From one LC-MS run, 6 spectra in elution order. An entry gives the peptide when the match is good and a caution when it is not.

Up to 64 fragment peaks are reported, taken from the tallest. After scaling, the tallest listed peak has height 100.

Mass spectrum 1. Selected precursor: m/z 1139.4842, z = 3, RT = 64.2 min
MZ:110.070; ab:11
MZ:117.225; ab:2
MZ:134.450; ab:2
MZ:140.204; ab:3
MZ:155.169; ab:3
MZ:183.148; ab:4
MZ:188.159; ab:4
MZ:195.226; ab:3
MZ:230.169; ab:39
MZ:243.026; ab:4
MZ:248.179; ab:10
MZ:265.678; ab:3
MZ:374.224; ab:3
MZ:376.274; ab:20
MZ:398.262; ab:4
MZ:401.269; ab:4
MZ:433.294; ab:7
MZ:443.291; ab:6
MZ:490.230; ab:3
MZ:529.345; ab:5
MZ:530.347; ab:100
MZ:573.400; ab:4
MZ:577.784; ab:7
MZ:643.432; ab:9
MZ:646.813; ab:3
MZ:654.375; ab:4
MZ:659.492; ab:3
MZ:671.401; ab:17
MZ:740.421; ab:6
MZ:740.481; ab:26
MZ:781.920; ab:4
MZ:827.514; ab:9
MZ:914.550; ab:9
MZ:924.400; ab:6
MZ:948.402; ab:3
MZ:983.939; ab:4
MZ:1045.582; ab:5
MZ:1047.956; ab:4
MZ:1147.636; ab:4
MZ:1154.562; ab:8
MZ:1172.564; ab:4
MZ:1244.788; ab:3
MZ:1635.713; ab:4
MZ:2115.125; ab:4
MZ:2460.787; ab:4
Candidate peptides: {"(+229.16)-GRLDS(+79.97)S(+79.97)EM(+15.99)DHSENEDYTMSSPLPGK(+229.16)": 0.15, "(+229.16)-GRLDS(+79.97)SEM(+15.99)DHS(+79.97)ENEDYTMSSPLPGK(+229.16)": 0.15, "(+229.16)-GRLDS(+79.97)SEM(+15.99)DHSENEDYT(+79.97)MSSPLPGK(+229.16)": 0.10, "(+229.16)-GRLDSS(+79.97)EM(+15.99)DHS(+79.97)ENEDYTMSSPLPGK(+229.16)": 0.10}
These differ only in where the modification sits.
Annotation (best match):
y1 +K(+229.16): 376.274
y2 +G: 433.294
y3 +P: 530.347
y3²⁺: 265.678
y4 +L: 643.432
y5 +P: 740.481
y6 +S: 827.514
y7 +S: 914.550
y8 +M: 1045.582
b2 +(+229.16)-GR: 443.291
b4 +LD: 671.401
b4-NH3: 654.375
b5-H3PO4: 740.421
imm(H): 110.070
cleaved tag: 230.169

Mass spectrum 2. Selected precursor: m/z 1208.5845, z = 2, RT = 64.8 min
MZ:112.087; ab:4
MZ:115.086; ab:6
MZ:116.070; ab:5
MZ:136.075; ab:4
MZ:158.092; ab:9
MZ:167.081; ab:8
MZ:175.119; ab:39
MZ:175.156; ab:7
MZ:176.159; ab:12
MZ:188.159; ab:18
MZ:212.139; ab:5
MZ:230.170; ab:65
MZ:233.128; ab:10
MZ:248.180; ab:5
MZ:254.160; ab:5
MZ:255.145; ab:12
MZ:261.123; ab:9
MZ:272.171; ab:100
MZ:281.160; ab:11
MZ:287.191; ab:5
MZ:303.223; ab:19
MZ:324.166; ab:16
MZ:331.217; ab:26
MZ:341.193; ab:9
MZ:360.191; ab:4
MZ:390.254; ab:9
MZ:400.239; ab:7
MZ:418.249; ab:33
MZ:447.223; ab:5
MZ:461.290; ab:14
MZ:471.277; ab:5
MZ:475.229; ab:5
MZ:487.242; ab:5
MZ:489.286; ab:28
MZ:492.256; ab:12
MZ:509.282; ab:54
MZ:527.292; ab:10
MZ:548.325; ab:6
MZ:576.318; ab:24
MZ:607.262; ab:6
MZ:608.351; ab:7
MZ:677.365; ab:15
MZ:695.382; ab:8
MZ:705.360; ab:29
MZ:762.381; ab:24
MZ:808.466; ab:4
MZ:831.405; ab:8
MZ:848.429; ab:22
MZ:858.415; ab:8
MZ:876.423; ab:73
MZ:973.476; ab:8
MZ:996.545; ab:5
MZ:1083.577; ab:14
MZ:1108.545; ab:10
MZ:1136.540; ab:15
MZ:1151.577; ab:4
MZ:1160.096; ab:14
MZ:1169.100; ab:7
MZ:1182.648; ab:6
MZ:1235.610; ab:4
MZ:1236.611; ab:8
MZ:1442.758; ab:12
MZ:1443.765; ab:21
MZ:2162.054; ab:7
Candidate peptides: {"(+229.16)-TSASEGNPYVSSTLSVPAS(+79.97)PR": 0.99}
Calculated monoisotopic mass: 2415.1522 Da
Protein's organism: Homo sapiens
Annotation:
y1 +R: 175.119
y2 +P: 272.171
y5 +PAS(+79.97): 607.262
b1 +(+229.16)-T: 331.217
b2 +S: 418.249
b3 +A: 489.286
b4 +S: 576.318
b5 +E: 705.360
b6 +G: 762.381
b7 +N: 876.423
b8 +P: 973.476
b9 +Y: 1136.540
b10 +V: 1235.610
y1-NH3: 158.092
y2-H2O: 254.160
y2-NH3: 255.145
y3-H3PO4: 341.193
y5-H3PO4: 509.282
y6-H3PO4: 608.351
y7-H3PO4: 695.382
y8-H3PO4: 808.466
y10-H3PO4: 996.545
y11-H3PO4: 1083.577
y12-H3PO4: 1182.648
y14-H3PO4: 1442.758
b2-H2O: 400.239
b3-H2O: 471.277
b7-H2O: 858.415
a1: 303.223
a2: 390.254
a3: 461.290
a4: 548.325
a5: 677.365
a7: 848.429
a9: 1108.545
int. PY-CO: 233.128
int. PY: 261.123
int. PYV: 360.191
int. PYVS: 447.223
imm(R-NH3): 112.087
imm(Y): 136.075
cleaved tag: 230.170
y14-H3PO4+i: 1443.765

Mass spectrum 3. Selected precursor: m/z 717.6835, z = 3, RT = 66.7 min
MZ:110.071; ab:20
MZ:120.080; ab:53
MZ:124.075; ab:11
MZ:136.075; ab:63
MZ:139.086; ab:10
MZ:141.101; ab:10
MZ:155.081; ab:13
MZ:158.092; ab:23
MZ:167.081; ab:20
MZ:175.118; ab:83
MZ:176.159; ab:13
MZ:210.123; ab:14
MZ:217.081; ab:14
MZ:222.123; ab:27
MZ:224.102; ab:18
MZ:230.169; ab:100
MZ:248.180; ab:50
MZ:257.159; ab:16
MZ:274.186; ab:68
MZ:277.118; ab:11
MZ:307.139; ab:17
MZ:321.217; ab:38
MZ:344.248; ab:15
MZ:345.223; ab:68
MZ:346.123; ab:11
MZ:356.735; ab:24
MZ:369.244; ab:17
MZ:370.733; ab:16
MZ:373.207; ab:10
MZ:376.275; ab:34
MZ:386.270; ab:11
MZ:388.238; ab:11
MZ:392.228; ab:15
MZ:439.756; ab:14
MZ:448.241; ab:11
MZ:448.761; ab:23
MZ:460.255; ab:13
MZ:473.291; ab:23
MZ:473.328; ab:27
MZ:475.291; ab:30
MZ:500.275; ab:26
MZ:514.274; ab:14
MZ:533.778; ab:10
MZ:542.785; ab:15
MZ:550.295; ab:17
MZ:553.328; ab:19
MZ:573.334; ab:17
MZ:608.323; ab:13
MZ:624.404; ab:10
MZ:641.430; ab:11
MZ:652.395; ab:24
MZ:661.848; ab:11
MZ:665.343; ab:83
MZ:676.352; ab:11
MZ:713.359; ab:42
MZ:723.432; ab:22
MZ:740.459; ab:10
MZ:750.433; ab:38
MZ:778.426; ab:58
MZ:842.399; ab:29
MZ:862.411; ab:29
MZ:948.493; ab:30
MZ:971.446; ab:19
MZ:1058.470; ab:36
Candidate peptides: {"(+229.16)-RPSVAS(+79.97)SVSEEYFEVR": 0.60, "(+229.16)-RPSVASS(+79.97)VSEEYFEVR": 0.40}
These differ only in where the modification sits.
Protein's organism: Homo sapiens
Annotation (best match):
y1 +R: 175.118
y2 +V: 274.186
y4 +FE: 550.295
y5 +Y: 713.359
y6 +E: 842.399
y7 +E: 971.446
y8 +S: 1058.470
b1 +(+229.16)-R: 386.270
b5: 740.459
b5²⁺: 370.733
y1-NH3: 158.092
y2-NH3: 257.159
b3-NH3: 553.328
b4-NH3: 652.395
b5-NH3: 723.432
b7-H3PO4²⁺: 448.761
int. SEE: 346.123
imm(F): 120.080
imm(Y): 136.075
cleaved tag: 230.169

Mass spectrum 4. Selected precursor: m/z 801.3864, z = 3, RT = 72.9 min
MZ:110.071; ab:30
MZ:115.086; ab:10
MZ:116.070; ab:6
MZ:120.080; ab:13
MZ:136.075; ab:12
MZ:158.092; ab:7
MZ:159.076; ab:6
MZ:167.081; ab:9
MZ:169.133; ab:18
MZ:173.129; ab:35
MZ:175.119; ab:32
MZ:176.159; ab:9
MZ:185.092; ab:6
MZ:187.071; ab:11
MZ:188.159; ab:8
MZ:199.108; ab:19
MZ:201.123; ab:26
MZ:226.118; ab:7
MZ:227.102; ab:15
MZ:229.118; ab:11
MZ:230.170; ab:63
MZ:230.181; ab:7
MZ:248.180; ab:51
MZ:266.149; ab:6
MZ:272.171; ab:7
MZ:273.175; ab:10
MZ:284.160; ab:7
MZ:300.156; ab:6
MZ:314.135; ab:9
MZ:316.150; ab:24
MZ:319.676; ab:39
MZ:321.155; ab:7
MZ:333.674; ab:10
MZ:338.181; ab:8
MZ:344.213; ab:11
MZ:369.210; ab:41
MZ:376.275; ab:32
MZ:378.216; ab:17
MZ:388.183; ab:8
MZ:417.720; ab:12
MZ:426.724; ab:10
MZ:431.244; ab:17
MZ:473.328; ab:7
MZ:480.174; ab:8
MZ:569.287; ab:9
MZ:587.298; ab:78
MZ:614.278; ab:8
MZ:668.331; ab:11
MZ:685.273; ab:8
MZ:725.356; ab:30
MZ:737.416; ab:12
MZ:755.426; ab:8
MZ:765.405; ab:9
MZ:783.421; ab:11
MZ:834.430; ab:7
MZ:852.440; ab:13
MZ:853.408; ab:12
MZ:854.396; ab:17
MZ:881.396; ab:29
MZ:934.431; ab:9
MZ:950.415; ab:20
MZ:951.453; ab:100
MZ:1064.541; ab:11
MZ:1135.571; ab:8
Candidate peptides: {"(+229.16)-NSSS(+79.97)PVSLDAALPESSNVYR": 0.55, "(+229.16)-NSS(+79.97)SPVSLDAALPESSNVYR": 0.40}
These differ only in where the modification sits.
Protein's organism: Homo sapiens
Annotation (best match):
y1 +R: 175.119
y2 +Y: 338.181
y6: 725.356
y7 +E: 854.396
y8 +P: 951.453
y9 +L: 1064.541
y10 +A: 1135.571
b1 +(+229.16)-N: 344.213
b2 +S: 431.244
b4 +SS(+79.97): 685.273
b6 +PV: 881.396
y1-NH3: 158.092
y2-NH3: 321.155
y8-NH3: 934.431
b4-H3PO4: 587.298
b6-H3PO4: 783.421
b7-H2O: 950.415
int. PVS-H2O: 266.149
int. PVS: 284.160
int. LDA: 300.156
int. PES: 314.135
int. SLD: 316.150
int. SSNV: 388.183
int. PESSNV: 614.278
imm(Y): 136.075
cleaved tag: 230.170

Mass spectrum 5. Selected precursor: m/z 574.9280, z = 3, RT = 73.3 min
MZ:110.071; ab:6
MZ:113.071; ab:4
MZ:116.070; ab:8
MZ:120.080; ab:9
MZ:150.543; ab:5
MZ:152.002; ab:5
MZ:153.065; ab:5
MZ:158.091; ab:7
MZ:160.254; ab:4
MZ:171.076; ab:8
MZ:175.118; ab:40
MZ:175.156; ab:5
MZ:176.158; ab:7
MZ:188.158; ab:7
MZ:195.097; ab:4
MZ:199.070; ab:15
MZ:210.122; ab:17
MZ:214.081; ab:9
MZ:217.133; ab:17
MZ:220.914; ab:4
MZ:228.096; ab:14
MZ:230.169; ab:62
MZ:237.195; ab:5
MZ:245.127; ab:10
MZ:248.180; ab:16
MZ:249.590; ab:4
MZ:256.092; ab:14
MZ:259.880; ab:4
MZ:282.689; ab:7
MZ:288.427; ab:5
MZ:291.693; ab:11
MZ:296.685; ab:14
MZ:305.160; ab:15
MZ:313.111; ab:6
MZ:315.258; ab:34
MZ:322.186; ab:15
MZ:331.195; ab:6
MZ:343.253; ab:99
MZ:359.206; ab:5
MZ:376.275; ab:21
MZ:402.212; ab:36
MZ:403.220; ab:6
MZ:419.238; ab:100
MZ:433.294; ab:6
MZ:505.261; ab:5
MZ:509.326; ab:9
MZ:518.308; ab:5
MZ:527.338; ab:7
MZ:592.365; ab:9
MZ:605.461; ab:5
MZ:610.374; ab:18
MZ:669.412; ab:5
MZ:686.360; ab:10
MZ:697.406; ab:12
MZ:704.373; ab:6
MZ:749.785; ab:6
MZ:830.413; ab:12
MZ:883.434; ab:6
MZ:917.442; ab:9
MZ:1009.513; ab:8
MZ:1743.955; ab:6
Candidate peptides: {"(+229.16)-LPST(+79.97)SGS(+79.97)EGVPFR": 0.80, "(+229.16)-LPS(+79.97)TSGS(+79.97)EGVPFR": 0.10, "(+229.16)-LPSTS(+79.97)GS(+79.97)EGVPFR": 0.10}
These differ only in where the modification sits.
Protein's organism: Homo sapiens
Annotation (best match):
y1 +R: 175.118
y2 +F: 322.186
y3 +P: 419.238
y3²⁺: 210.122
y4 +V: 518.308
y6 +EG: 704.373
b1 +(+229.16)-L: 343.253
b3 +PS: 527.338
y1-NH3: 158.091
y2-NH3: 305.160
y3-NH3: 402.212
y6-H2O: 686.360
y8-H3PO4: 830.413
y9-H3PO4: 917.442
b3-H2O: 509.326
b4-H3PO4: 610.374
b5-H3PO4: 697.406
a1: 315.258
int. PF-CO: 217.133
int. PF: 245.127
imm(F): 120.080
cleaved tag: 230.169

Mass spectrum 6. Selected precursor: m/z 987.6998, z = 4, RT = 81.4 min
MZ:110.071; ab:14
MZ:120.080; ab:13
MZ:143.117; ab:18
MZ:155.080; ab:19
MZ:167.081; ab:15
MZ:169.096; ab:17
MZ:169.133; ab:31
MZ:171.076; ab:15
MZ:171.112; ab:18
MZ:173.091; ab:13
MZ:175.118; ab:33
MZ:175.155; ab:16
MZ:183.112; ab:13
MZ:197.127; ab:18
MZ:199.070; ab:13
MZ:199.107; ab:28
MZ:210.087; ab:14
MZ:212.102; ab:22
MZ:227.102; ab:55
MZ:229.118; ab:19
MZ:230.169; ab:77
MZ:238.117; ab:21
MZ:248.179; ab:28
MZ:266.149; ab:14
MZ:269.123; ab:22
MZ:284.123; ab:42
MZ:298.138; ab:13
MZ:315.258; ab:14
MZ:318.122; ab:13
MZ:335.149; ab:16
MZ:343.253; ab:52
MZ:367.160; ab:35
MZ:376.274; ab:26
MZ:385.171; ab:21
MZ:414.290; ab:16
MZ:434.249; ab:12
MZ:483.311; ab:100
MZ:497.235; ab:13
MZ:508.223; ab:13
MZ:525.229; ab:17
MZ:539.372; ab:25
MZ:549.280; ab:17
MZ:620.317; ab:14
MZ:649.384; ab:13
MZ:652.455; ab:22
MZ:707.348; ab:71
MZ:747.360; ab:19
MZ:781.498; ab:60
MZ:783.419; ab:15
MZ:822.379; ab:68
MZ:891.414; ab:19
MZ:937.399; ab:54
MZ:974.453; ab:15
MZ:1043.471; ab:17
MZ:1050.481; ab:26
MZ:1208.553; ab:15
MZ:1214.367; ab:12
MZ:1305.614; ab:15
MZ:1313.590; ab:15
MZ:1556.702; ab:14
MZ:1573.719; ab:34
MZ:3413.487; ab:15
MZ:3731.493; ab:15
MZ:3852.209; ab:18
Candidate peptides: {"(+229.16)-LAS(+79.97)PS(+79.97)GSTSSGLEVVAPEGTSAPGGGPGTLDDSATIC(+57.02)R": 0.55, "(+229.16)-LAS(+79.97)PSGS(+79.97)TSSGLEVVAPEGTSAPGGGPGTLDDSATIC(+57.02)R": 0.15, "(+229.16)-LAS(+79.97)PSGSTS(+79.97)SGLEVVAPEGTSAPGGGPGTLDDSATIC(+57.02)R": 0.05, "(+229.16)-LAS(+79.97)PSGSTSS(+79.97)GLEVVAPEGTSAPGGGPGTLDDSATIC(+57.02)R": 0.05}
These differ only in where the modification sits.
Annotation (best match):
y1 +R: 175.118
y2 +C(+57.02): 335.149
y4 +TI: 549.280
y5 +A: 620.317
y6 +S: 707.348
y7 +D: 822.379
y8 +D: 937.399
y9 +L: 1050.481
y11 +GT: 1208.553
y12 +P: 1305.614
y16: 1573.719
b1 +(+229.16)-L: 343.253
b2 +A: 414.290
y2-NH3: 318.122
y16-NH3: 1556.702
b3-H3PO4: 483.311
b5-H3PO4: 747.360
b7-H3PO4: 891.414
a1: 315.258
int. PGG: 212.102
int. PGGG: 269.123
int. PEG: 284.123
int. APE: 298.138
int. PEGT: 385.171
cleaved tag: 230.169

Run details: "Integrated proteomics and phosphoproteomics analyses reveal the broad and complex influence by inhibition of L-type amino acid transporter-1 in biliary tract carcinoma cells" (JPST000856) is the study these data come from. In terms of species, the sample is from Homo sapiens. The sample was digested using trypsin. Recorded on Q Exactive.